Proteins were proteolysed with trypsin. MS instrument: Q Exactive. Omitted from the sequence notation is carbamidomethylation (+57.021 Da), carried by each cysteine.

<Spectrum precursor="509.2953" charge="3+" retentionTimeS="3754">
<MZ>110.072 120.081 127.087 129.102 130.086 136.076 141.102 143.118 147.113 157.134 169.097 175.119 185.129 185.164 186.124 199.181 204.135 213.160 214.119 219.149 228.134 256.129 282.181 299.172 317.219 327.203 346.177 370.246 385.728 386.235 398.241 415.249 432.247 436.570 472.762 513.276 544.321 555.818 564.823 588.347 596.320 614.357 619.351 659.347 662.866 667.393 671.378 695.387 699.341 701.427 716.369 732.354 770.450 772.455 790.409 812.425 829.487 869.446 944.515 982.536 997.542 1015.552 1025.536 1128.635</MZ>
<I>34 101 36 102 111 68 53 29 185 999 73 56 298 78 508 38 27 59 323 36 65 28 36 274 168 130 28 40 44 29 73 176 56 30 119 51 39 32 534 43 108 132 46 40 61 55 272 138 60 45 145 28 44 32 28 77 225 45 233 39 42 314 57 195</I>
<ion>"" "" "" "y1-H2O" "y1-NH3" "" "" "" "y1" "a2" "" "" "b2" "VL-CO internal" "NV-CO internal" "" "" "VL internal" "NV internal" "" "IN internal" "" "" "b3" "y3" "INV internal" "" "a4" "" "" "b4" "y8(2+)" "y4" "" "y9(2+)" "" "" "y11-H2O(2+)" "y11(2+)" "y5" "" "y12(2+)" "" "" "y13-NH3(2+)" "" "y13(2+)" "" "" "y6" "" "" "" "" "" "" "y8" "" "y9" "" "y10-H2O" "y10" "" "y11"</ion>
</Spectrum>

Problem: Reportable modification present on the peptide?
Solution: No, nothing to report.

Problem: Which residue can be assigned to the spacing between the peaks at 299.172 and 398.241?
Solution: Gap 99.069: valine (V), residue mass 99.068.

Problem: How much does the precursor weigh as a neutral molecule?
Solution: (m/z − 1.00728) × 3 = 1524.864 Da.

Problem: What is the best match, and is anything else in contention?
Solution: AINVLADGAIRDGIK, probability 0.99